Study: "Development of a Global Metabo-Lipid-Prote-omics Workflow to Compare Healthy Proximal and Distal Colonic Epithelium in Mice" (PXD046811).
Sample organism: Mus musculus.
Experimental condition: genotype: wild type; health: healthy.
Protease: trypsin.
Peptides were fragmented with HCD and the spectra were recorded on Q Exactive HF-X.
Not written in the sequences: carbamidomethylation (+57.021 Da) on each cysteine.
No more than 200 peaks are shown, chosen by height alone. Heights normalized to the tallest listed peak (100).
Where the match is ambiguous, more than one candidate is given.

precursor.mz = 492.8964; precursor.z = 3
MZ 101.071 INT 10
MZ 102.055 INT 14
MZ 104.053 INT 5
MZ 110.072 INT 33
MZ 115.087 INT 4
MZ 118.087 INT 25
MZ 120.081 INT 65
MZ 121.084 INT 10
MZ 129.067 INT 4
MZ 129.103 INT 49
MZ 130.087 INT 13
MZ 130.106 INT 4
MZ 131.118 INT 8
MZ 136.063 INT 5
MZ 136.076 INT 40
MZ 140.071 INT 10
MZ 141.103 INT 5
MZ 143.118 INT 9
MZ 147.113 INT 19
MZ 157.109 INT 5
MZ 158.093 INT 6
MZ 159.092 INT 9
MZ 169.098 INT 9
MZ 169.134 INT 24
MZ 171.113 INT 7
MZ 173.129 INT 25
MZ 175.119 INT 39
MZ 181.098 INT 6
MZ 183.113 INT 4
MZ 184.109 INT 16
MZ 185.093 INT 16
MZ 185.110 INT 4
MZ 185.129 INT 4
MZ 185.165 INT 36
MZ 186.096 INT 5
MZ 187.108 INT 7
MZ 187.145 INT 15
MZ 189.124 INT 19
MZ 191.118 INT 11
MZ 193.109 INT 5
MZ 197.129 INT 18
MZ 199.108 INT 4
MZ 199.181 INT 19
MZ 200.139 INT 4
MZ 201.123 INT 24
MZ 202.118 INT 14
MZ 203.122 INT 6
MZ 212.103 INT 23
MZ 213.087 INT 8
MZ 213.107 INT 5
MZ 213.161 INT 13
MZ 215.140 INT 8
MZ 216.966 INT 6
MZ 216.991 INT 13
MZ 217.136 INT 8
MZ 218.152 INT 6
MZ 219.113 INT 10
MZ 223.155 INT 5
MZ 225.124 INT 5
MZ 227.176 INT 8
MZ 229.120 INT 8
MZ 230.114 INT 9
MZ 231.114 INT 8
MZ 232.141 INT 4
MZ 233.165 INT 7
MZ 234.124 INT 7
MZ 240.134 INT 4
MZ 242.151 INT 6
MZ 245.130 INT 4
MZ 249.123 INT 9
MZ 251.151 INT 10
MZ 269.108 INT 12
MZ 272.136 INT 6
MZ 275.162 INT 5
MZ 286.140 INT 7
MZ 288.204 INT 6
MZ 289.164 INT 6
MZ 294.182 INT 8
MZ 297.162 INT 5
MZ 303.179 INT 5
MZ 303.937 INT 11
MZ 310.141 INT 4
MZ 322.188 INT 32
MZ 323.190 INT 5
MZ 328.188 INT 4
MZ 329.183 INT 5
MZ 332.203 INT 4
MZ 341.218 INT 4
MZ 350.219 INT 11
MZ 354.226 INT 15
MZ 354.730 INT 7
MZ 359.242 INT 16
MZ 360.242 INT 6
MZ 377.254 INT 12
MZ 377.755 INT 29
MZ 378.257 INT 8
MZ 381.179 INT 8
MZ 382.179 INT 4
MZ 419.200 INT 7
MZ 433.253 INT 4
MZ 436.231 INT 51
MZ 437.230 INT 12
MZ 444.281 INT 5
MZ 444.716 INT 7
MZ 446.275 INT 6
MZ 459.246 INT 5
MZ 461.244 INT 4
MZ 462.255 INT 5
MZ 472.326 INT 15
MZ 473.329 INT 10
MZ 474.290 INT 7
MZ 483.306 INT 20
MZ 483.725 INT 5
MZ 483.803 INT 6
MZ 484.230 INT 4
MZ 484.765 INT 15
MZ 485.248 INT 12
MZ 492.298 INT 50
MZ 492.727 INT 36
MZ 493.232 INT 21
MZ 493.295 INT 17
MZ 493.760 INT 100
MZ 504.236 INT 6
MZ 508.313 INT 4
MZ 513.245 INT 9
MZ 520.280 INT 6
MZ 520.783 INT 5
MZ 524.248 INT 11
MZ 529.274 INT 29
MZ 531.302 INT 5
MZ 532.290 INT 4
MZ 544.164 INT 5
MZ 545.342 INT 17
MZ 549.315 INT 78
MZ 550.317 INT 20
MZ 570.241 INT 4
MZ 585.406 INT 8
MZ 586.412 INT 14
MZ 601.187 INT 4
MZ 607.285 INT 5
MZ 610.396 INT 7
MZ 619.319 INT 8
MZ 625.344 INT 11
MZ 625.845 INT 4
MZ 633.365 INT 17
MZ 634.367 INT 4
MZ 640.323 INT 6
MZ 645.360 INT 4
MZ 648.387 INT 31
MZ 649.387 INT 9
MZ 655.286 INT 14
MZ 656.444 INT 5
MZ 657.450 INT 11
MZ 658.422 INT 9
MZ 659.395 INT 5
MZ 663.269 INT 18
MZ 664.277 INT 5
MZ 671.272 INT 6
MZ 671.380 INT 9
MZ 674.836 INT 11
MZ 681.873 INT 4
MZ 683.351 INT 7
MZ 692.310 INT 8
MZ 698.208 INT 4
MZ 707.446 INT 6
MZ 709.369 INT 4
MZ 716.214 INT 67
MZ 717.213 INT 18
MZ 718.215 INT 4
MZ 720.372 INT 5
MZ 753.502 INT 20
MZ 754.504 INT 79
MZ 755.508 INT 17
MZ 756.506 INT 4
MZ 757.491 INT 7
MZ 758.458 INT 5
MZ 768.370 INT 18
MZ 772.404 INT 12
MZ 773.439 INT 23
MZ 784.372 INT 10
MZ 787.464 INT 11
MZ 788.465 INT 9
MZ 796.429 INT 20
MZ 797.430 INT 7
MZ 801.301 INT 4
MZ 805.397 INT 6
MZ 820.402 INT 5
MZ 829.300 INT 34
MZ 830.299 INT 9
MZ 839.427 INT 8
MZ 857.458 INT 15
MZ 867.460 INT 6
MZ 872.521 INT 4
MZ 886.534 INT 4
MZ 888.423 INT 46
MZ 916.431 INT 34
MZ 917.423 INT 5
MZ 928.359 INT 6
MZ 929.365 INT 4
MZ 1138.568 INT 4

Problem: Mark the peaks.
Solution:
- y1 +R, 175.119
- y2 +N, 289.164
- y3 +F, 436.231
- y4 +I, 549.315
- y4 2+, 275.162
- y5 +V, 648.387
- b2 +HM, 269.108
- b4 +CD, 544.164
- b5 +G, 601.187
- b6 +D, 716.214
- b7 +I, 829.300
- b8 +V, 928.359
- y1-H2O, 157.109
- y1-NH3, 158.093
- y2-NH3, 272.136
- y3-NH3, 419.200
- y4-H2O, 531.302
- y4-NH3, 532.290
- b6-H2O, 698.208
- a7, 801.301
- internal-GDI, 286.140
- internal-DIV, 328.188
- immonium M, 104.053
- immonium H, 110.072
- immonium F, 120.081
- immonium F 13C, 121.084
- y3 13C, 437.230
- y4 13C, 550.317
- y5 13C, 649.387
- b6 13C, 717.213
- b6 13C2, 718.215
- b7 13C, 830.299
- b8 13C, 929.365

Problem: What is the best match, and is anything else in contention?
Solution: HMCDGDIVIFNR
Confidence in the match: secure
Probable second peptide in the scan: QTPALIAIR/2 at m/z 491.81, with b2 230.114, y2 288.204, y3 359.242, y4 472.326, y5 585.406, y6 656.444, y7 753.502